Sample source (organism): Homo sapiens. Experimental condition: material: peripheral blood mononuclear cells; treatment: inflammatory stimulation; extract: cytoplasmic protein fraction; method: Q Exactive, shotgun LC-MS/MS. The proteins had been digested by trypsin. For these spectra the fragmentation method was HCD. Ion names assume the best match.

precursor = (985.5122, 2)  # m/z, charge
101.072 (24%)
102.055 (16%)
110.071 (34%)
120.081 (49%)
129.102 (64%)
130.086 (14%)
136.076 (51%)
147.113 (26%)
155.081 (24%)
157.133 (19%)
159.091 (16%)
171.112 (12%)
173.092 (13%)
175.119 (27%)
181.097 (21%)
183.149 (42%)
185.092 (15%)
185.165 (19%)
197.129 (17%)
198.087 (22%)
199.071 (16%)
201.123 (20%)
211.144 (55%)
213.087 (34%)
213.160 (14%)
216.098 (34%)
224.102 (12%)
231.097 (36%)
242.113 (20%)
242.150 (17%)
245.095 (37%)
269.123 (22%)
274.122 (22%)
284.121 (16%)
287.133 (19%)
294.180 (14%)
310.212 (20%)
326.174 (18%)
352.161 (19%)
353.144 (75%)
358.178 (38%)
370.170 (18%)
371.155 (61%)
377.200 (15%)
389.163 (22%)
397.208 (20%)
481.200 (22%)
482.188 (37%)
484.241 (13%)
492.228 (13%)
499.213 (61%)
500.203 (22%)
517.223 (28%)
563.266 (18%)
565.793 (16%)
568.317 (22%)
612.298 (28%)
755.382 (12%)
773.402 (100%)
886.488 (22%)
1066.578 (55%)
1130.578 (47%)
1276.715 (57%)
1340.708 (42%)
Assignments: 147.113 y1 | 377.200 y3 | 492.228 y4 | 563.266 y5 | 773.402 y7 | 886.488 y8 | 1130.578 y10 | 565.793 y10++ | 1340.708 y12 | 216.098 b2 | 287.133 b3 | 517.223 b5 | 129.102 y1-H2O | 130.086 y1-NH3 | 755.382 y7-H2O | 1066.578 y10-CH4SO | 1276.715 y12-CH4SO | 198.087 b2-H2O | 199.071 b2-NH3 | 269.123 b3-H2O | 370.170 b4-H2O | 371.155 b4-NH3 | 499.213 b5-H2O | 500.203 b5-NH3 | 612.298 b6-H2O | 101.072 a1 | 358.178 internal-LPM[Oxidation] | 389.163 internal-SATE | 397.208 internal-PLAD | 568.317 internal-PLPM[Oxidation]L | 102.055 immonium E
Hits:
1) QSATEIPLPM[Oxidation]LPLADTEK: 99%
Modifications: oxidation on M10 | Matched intensity: 53% | From protein: Septin-1 (SEPTIN1, Q8WYJ6) | Protein positions: 319-336 | Organism: Homo sapiens | Order taken from the database: Q1-S2, T4-E5, P7-L8, P9-M10, P12-L13, T16-E17